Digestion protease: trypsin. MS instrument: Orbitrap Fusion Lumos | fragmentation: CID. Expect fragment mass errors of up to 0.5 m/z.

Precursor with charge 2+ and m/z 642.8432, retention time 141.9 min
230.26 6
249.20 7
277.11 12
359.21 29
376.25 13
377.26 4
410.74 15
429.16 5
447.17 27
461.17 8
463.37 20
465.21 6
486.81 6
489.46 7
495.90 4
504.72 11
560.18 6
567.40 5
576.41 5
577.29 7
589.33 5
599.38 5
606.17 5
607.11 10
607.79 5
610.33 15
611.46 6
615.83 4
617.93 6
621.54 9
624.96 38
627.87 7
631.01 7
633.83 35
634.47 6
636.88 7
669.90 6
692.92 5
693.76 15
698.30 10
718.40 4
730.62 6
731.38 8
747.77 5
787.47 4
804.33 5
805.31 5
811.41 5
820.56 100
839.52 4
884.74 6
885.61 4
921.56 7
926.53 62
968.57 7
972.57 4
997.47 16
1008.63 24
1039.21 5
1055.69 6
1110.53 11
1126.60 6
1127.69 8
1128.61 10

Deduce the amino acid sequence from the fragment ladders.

The neutral mass is 1283.672 Da for the 2+ precursor at m/z 642.8432.

The y ions, taken from the C-terminus, build up from water plus a proton (19.018):
y 359.21: +340.19 = residues left unassigned
y 718.40: +359.19 = residues left unassigned
y 805.31: +86.91 = S
y 968.57: +163.26 = Y
Spacing between the final y ion and MH+: 316.11 = S with the terminal +229.16

Take a proton (1.007) as the start and read the b series from the N-terminus:
b 567.40: +566.39 = residues left unassigned
b 698.30: +130.90 = M
b 811.41: +113.11 = L/I
b 926.53: +115.12 = D
b 997.47: +70.94 = A
b 1110.53: +113.06 = L/I
Subtract the last b ion from the whole peptide (MH+, less water): 156.14 = R

The spectrum is assigned to (tmt)-SYSMLDAIR, calculated mass 1283.675 Da. The mass differences alone cannot distinguish L from I.

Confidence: high
Fragment assignments: 359.21 = y3+ +AIR; 718.40 = y6+ +MLD; 805.31 = y7+ +S; 968.57 = y8+ +Y; 567.40 = b3+ +(tmt)-SYS; 698.30 = b4+ +M; 811.41 = b5+ +L; 926.53 = b6+ +D; 997.47 = b7+ +A; 1110.53 = b8+ +I; 787.47 = y7-H2O+; 633.83 = precursor-H2O++